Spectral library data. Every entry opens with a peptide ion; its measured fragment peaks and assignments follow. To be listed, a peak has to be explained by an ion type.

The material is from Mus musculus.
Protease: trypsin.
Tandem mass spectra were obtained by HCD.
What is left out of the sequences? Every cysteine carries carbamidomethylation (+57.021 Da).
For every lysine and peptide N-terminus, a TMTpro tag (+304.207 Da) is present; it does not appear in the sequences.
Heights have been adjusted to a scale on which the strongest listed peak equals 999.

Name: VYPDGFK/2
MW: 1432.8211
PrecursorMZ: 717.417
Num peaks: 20
120.08 35 imm. F
136.08 71 imm. Y
305.21 222 tag ion
376.29 261 a1
404.28 779 b1
434.25 37 y5(2+)
451.32 323 y1
515.78 32 y6(2+)
539.35 99 a2
567.35 573 b2
598.39 72 y2
655.41 649 y3
770.44 110 y4
779.43 351 b4
836.45 69 b5
849.48 49 y5-18
867.49 999 y5
955.52 44 a6
983.52 91 b6
1030.55 569 y6
Conf.: 99%

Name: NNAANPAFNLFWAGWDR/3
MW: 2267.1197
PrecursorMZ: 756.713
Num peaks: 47
120.08 198 imm. F
141.10 128 int(PA-28)
158.09 23 y1-17
159.09 92 imm. W
169.10 138 int(PA)
175.12 220 y1
186.09 56 int(NA)
200.14 35 int(NL-28)
212.10 58 int(NP)
228.13 24 int(NL)
262.12 70 int(FN)
273.12 31 y2-17
283.14 33 int(ANP)
290.15 43 y2
316.17 49 int(PAF)
375.20 46 int(FNL)
419.26 80 b1
430.21 124 int(NPAF)
476.23 33 y3
516.22 22 y4-17
533.25 177 y4
533.30 329 b2
543.29 67 int(PAFNL)
576.34 54 a3
604.28 219 y5
604.34 266 b3
647.38 41 a4
658.35 24 b4-17
675.37 414 b4
761.42 64 a5
772.39 40 b5-17
789.42 999 b5
790.36 353 y6
937.43 520 y7
940.48 22 b7-17
957.51 120 b7
1050.51 137 y8
1104.58 34 b8
1147.53 26 y9-17
1164.56 236 y9
1218.62 30 b9
1294.60 46 y10-17
1311.63 271 y10
1382.67 59 y11
1462.69 32 y12-17
1479.72 133 y12
1480.72 137 y12 M+1
Conf.: 99%